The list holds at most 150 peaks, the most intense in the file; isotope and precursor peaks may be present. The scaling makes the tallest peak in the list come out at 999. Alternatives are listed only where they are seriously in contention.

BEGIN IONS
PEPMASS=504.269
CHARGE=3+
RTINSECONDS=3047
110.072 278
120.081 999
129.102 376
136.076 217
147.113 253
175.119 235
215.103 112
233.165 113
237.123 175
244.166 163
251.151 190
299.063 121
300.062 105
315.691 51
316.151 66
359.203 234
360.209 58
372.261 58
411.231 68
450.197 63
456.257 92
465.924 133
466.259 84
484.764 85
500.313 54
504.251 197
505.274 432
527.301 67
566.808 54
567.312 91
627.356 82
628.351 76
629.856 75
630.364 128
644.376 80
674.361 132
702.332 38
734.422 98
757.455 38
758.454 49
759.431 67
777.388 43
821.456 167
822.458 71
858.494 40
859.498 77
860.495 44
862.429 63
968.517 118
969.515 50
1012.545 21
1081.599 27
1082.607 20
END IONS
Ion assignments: y1 at 147.113 | y2 at 244.166 | y3 at 372.261 | y4 at 500.313 | y6 at 734.422 | y7 at 821.456 | y7++ at 411.231 | y8 at 968.517 | y8++ at 484.764 | y9 at 1081.599 | b7 at 777.388 | y1-H2O at 129.102 | y5-NH3 at 630.364 | y6-NH3++ at 359.203 | DV internal at 215.103 | TDV internal at 316.151 | SSFQ internal at 450.197 | immonium F at 120.081 | y7 isotope at 822.458 | y8 isotope at 969.515 | y9 isotope at 1082.607
Proposed peptides:
* NTDVLFSSFQKPK	high
Molecular formula: C69H107N17O21
Backbone bonds with an ion: 8 of 12
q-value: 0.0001
Protein's organism: Mus musculus
Measured neutral mass: 1509.785 Da

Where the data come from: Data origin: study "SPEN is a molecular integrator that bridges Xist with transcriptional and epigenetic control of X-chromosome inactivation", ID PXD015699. The sample is from Mus musculus. The sample: material: nuclear extract; extract: GFP-trap immunoprecipitate. The digestion used trypsin. The fragmentation method was HCD, and the measurements were made on Q Exactive HF-X.